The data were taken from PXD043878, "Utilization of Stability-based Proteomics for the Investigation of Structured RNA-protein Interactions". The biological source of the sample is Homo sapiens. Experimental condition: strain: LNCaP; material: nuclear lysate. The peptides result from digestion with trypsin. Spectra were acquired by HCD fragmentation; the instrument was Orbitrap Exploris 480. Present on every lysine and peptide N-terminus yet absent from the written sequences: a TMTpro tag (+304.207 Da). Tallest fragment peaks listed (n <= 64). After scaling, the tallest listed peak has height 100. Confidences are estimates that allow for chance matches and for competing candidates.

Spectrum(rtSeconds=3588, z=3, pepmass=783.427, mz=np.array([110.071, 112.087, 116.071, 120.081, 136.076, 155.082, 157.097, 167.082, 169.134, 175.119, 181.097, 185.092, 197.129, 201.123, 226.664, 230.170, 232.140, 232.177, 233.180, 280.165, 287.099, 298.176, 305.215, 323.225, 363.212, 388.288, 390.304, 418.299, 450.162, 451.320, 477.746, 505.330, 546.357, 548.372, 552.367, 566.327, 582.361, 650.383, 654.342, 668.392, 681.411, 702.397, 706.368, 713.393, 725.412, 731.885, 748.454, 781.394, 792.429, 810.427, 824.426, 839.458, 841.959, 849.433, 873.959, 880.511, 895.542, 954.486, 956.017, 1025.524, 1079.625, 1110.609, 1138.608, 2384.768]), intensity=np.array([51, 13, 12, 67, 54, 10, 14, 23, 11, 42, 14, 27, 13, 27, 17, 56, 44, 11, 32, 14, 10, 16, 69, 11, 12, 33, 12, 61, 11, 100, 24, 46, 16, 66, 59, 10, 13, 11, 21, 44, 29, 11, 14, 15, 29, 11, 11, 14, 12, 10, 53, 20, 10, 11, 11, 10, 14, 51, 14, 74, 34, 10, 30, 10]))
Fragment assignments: 451.320 y_1, 552.367 y_2, 681.411 y_3, 895.542 y_5, 1079.625 y_7, 418.299 b_1, 505.330 b_2, 668.392 b_3, 725.412 b_4, 839.458 b_5, 954.486 b_6, 1025.524 b_7, 1138.608 b_8, 650.383 b_3-H2O, 390.304 a_1, 1110.609 a_8, 280.165 internal PSL-H2O, 287.099 internal GND, 298.176 internal PSL, 450.162 internal YGND, 136.076 Y immonium, 305.215 whole tag
Peptide call: ISYGNDALMPSLTETK
Chance of being right: 99%
Modified residues: only the fixed ones
Explained intensity: 47%
Backbone bonds with an ion: 13 of 15
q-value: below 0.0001
From protein: Amyloid-beta precursor protein (APP, P05067)
Position in protein: 586-601
Taxon: Homo sapiens